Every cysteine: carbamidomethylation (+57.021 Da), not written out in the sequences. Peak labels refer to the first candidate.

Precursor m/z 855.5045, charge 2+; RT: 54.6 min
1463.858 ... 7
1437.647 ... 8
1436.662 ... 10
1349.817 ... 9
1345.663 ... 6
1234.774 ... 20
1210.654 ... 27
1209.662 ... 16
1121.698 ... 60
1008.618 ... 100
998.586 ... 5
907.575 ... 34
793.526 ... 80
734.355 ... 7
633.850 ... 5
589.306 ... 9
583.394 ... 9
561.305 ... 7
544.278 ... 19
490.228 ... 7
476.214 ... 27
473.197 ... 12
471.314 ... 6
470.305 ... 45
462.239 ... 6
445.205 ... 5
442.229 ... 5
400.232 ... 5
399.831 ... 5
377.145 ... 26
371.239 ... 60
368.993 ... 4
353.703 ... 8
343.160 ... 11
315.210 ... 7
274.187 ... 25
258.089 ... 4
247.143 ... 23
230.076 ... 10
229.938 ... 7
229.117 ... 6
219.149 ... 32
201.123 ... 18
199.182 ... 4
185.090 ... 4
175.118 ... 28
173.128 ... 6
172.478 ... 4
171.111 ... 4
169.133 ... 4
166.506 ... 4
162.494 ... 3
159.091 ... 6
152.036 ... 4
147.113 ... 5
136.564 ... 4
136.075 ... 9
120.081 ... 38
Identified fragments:
1008.618,y9
793.526,y7
371.239,y3
1121.698,y10
470.305,y4
120.081,immonium F
907.575,y8
219.149,a2
175.118,y1
476.214,b4
377.145,internal FND
274.187,y2
247.143,b2
1234.774,y11
201.123,internal DL-CO
343.160,internal NDL
230.076,internal ND
589.306,b5
583.394,y5
1349.817,y12
490.228,internal FNDL
1463.858,y13
561.305,a5
229.117,internal DL
Hits:
1. VFNDLITNPLIVPVR | 0.99
Matched intensity: 74%
Species: Toxoplasma gondii
Precursor neutral mass: 1708.994 Da
Order not shown by the fragments: V1-F2, P9-L10

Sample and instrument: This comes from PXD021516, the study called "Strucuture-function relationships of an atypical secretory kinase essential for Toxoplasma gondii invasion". Sample: Toxoplasma gondii GT1. The proteins had been digested by trypsin. Spectra from Q Exactive Plus.